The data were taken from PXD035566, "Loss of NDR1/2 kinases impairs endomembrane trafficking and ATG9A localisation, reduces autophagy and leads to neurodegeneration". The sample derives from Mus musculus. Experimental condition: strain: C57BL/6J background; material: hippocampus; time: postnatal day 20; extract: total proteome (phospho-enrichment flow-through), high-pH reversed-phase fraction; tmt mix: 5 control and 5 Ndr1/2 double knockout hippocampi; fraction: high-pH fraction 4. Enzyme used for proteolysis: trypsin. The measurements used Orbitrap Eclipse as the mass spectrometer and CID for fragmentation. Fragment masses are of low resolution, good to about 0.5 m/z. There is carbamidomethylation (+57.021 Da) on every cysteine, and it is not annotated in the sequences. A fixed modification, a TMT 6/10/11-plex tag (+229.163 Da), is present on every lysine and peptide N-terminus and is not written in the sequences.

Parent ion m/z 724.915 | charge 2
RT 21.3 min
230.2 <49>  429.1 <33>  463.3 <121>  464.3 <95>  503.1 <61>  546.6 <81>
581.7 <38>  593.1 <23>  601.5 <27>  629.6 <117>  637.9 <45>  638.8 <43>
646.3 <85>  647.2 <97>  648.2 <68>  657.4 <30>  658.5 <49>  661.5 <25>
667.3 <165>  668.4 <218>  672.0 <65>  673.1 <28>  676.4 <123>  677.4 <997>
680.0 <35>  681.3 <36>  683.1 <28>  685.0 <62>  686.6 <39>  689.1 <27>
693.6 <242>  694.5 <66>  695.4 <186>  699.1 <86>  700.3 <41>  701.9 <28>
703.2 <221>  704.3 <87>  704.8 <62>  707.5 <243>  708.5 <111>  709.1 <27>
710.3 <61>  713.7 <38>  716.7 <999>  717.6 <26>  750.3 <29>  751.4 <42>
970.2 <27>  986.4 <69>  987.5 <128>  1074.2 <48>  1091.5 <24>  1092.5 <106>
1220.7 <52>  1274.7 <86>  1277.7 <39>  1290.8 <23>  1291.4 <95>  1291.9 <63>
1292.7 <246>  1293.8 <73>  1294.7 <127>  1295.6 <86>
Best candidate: QANRGTESK
Match probability: 95%
Theoretical neutral mass: 1447.8149 Da; Intensity explained: 11%; From protein: Trafficking protein particle complex subunit 3 (Trappc3, O55013); Residues: 4-12; Protein's organism: Mus musculus; Precursor neutral mass: 1447.815 Da
Marked peaks:
230.2 <49>(unassigned)  429.1 <33>(unassigned)  463.3 <121>(y_2)  464.3 <95>(unassigned)  503.1 <61>(unassigned)  546.6 <81>(y_8 2+)
581.7 <38>(unassigned)  593.1 <23>(unassigned)  601.5 <27>(unassigned)  629.6 <117>(unassigned)  637.9 <45>(unassigned)  638.8 <43>(unassigned)
646.3 <85>(unassigned)  647.2 <97>(unassigned)  648.2 <68>(unassigned)  657.4 <30>(unassigned)  658.5 <49>(unassigned)  661.5 <25>(unassigned)
667.3 <165>(unassigned)  668.4 <218>(unassigned)  672.0 <65>(unassigned)  673.1 <28>(unassigned)  676.4 <123>(y_4-NH3)  677.4 <997>(unassigned)
680.0 <35>(unassigned)  681.3 <36>(b_4-H2O)  683.1 <28>(unassigned)  685.0 <62>(unassigned)  686.6 <39>(unassigned)  689.1 <27>(unassigned)
693.6 <242>(y_4)  694.5 <66>(y_4 isotope)  695.4 <186>(unassigned)  699.1 <86>(unassigned)  700.3 <41>(unassigned)  701.9 <28>(unassigned)
703.2 <221>(unassigned)  704.3 <87>(unassigned)  704.8 <62>(unassigned)  707.5 <243>(unassigned)  708.5 <111>(unassigned)  709.1 <27>(unassigned)
710.3 <61>(unassigned)  713.7 <38>(unassigned)  716.7 <999>(unassigned)  717.6 <26>(unassigned)  750.3 <29>(unassigned)  751.4 <42>(unassigned)
970.2 <27>(unassigned)  986.4 <69>(b_7)  987.5 <128>(unassigned)  1074.2 <48>(unassigned)  1091.5 <24>(y_8)  1092.5 <106>(unassigned)
1220.7 <52>(unassigned)  1274.7 <86>(unassigned)  1277.7 <39>(unassigned)  1290.8 <23>(unassigned)  1291.4 <95>(unassigned)  1291.9 <63>(unassigned)
1292.7 <246>(unassigned)  1293.8 <73>(unassigned)  1294.7 <127>(unassigned)  1295.6 <86>(unassigned)